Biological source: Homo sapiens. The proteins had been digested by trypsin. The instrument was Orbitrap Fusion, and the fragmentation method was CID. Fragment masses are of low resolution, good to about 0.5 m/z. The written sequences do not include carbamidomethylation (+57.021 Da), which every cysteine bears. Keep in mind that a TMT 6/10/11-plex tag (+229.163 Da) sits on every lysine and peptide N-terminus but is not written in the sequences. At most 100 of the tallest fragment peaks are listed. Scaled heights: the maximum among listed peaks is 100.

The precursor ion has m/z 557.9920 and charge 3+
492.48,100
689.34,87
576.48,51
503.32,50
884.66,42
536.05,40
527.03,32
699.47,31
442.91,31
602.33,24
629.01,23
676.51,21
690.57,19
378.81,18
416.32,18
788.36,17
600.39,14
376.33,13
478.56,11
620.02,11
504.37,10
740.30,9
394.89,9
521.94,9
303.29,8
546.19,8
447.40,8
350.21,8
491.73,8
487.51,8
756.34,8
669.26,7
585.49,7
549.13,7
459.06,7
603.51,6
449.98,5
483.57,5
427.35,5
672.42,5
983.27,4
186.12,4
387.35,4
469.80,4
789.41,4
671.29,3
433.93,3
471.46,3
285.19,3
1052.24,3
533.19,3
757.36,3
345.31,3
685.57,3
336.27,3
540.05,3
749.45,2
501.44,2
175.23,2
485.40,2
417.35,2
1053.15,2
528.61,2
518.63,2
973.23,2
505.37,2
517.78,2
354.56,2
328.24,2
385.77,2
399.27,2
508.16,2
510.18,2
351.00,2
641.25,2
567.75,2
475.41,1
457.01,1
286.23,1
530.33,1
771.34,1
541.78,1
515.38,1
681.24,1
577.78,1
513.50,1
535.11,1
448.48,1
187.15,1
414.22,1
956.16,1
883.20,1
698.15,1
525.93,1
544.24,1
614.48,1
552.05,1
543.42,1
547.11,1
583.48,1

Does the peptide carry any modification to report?
No reportable modification.

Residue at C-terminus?
Arginine, symbol R.

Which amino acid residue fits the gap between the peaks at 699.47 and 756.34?
Observed difference: 56.87. Matching residue: glycine (G). Residue mass: 57.02.

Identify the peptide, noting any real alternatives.
LQEVGQVSVSLQR (near certain, 99%)

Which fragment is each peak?
492.48 = b7^2; 689.34 = y6; 576.48 = b9-18^2; 503.32 = y4; 884.66 = b6; 536.05 = b8^2; 527.03 = b8-18^2; 699.47 = b4; 442.91 = b6^2; 602.33 = y5; 629.01 = b10^2; 676.51 = b11-18^2; 378.81 = b5^2; 416.32 = y3; 788.36 = y7; 600.39 = b3; 478.56 = y9-18^2; 620.02 = b10-18^2; 504.37 = y4 iso1; 394.89 = y7^2; 303.29 = y2; 350.21 = b4^2; 487.51 = y9^2; 756.34 = b5; 459.06 = y8^2; 603.51 = y5 iso1; 789.41 = y7 iso1; 471.46 = b2; 285.19 = y2-18; 757.36 = b5 iso1; 345.31 = y6^2; 685.57 = b11^2; 749.45 = b12^2; 175.23 = y1; 485.40 = y4-18; 417.35 = y3 iso1

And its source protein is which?
Integrin alpha-V (ITGAV, P06756), residues 339 to 351.

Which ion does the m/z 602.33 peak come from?
The ion y5 accounts for m/z 602.33: the last 5 residues (VSLQR), charge 1+.